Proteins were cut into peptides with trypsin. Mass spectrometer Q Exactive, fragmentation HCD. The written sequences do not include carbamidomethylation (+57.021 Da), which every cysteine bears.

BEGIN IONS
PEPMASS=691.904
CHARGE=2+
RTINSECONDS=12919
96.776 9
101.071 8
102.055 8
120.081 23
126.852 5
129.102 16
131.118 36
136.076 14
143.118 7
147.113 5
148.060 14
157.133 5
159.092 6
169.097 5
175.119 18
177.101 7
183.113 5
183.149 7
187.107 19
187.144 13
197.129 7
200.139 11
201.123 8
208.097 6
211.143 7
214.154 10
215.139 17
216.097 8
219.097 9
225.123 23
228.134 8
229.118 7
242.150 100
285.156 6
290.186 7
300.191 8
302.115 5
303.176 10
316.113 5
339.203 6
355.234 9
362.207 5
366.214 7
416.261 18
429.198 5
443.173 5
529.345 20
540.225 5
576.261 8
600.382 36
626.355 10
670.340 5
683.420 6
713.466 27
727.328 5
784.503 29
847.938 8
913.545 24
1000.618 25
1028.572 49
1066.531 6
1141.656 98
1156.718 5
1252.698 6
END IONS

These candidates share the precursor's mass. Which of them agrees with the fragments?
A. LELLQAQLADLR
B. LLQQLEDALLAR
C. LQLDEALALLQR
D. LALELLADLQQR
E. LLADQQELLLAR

C

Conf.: 99%
Fragment ions: Q immonium 101.07; E immonium 102.06; y1 175.12; internal LD-CO 201.12; a2 214.15; b2-NH3 225.12; internal LD 229.12; b2 242.15; y2 303.18; internal DEA 316.11; b3 355.23; y3 416.26; internal LDEA 429.20; y4 529.35; y5 600.38; y11-H2O^2 626.36; b6 670.34; y6 713.47; y7 784.50; y8 913.55; y9 1028.57; y10 1141.66; y11-NH3 1252.70